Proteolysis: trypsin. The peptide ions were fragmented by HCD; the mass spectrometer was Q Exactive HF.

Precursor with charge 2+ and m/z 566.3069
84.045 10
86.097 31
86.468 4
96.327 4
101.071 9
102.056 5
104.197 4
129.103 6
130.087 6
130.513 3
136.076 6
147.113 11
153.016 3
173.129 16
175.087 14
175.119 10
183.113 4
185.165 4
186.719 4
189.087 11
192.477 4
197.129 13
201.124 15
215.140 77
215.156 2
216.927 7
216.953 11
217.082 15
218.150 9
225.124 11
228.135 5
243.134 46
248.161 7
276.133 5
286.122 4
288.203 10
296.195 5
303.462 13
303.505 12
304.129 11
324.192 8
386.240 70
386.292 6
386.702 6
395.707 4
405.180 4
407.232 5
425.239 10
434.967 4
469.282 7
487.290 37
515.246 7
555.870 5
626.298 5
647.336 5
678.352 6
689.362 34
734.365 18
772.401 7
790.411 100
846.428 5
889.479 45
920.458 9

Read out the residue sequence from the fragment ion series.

Precursor at m/z 566.3069 and 2+, hence neutral mass 1130.599 Da.

For the y series, read from the C-terminus and start from water plus a proton (19.018):
y1 147.113: +128.095 = K
y2 218.150: +71.037 = A
y4 386.240: +168.090 = perhaps A + P (order unknown)
y5 487.290: +101.050 = T
y(n) 689.362: +202.072 = perhaps A + M, or C + V, or D + S (order unknown)
y(n) 790.411: +101.049 = T
y(n) 889.479: +99.068 = V
From the last y ion to the intact peptide (MH+): 242.13 = perhaps E + L/I, or K + N (order unknown)

From these steps alone: [gap 242.13]VT[gap 202.072]T[gap 168.090]AK.

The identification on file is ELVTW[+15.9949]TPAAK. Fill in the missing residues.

The gap of 242.13 is EL, calculated 242.127.
The gap of 202.072 is W[+15.9949], calculated 202.074.
The gap of 168.090 is PA, calculated 168.090.
Total: 1130.597 Da calculated, 1130.599 Da from the precursor.

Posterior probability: 0.90
Matched peaks:
84.045 → imm E-H2O
86.097 → imm L/I
102.056 → a(1)
129.103 → y(1)-H2O
130.087 → y(1)-NH3
147.113 → y(1)
201.124 → y(2)-NH3
215.140 → a(2)
218.150 → y(2)
225.124 → b(2)-H2O
243.134 → b(2)
276.133 → int. TW[+15.9949]-CO
286.122 → int. TW[+15.9949]-H2O
304.129 → int. TW[+15.9949]
324.192 → b(3)-H2O
386.240 → y(4)
386.702 → y(7)-H2O 2+
395.707 → y(7) 2+
405.180 → int. TW[+15.9949]T
425.239 → b(4)-H2O
469.282 → y(5)-H2O
487.290 → y(5)
689.362 → y(6)
772.401 → y(7)-H2O
790.411 → y(7)
889.479 → y(8)